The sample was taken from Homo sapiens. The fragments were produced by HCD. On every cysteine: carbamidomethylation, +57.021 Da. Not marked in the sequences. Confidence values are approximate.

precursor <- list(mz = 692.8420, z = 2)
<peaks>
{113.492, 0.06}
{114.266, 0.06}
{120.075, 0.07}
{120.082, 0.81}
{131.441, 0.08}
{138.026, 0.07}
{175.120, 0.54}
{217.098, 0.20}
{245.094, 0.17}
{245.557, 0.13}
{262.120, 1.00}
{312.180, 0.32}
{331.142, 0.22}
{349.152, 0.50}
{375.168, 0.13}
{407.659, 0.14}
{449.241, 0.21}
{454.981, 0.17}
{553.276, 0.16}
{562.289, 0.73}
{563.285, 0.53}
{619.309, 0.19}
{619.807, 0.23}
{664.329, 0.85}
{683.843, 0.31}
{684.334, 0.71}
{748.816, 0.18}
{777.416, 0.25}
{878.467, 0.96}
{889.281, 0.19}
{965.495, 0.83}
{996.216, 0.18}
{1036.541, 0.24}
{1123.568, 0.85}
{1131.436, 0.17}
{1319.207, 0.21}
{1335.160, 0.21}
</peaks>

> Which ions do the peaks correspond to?
- 175.120: y1
- 312.180: y2
- 449.241: y3
- 563.285: y4
- 664.329: y5
- 777.416: y6
- 878.467: y7
- 965.495: y8
- 1036.541: y9
- 1123.568: y10
- 562.289: y10^2
- 619.309: y11^2
- 262.120: b2
- 349.152: b3
- 553.276: y10-H2O^2
- 245.094: b2-NH3
- 331.142: b3-H2O
- 683.843: parent-H2O^2
- 684.334: parent-NH3^2
- 120.082: F immonium
- 619.807: y11^2+i

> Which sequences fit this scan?
FNSASTLTNHHR 99%

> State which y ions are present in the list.
y1, y2, y3, y4, y5, y6, y7, y8, y9, y10 and y11.